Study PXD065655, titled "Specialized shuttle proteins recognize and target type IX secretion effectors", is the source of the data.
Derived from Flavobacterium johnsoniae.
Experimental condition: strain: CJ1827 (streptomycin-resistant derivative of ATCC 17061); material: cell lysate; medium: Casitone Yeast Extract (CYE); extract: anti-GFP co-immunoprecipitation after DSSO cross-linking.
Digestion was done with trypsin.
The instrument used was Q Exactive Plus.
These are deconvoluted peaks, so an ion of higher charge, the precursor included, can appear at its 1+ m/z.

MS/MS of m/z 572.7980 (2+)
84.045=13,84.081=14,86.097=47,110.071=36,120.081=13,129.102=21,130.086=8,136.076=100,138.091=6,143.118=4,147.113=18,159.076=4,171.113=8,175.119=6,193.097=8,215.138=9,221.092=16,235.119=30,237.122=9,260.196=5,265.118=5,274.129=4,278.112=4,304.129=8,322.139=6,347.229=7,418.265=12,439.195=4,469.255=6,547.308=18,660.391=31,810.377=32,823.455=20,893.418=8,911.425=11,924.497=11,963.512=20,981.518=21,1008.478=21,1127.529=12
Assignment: YGTYIEASLK 99%
Chemical formula: C53H81N11O17
Monoisotopic mass: 1143.5812 Da
Bonds covered: 9 of 9
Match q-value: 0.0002
Measured neutral mass: 1143.581 Da
Matched peaks: 84.045 imm E-H2O, 84.081 imm K-NH3, 86.097 imm L/I, 129.102 y1-H2O+, 130.086 y1-NH3+, 136.076 imm Y, 147.113 y1+, 159.076 int GT, 193.097 a2+, 221.092 b2+, 237.122 int TY-CO, 260.196 y2+, 265.118 int TY, 304.129 b3-H2O+, 322.139 b3+, 347.229 y3+, 418.265 y4+, 547.308 y5+, 660.391 y6+, 823.455 y7+, 924.497 y8+, 963.512 y9-H2O+, 981.518 y9+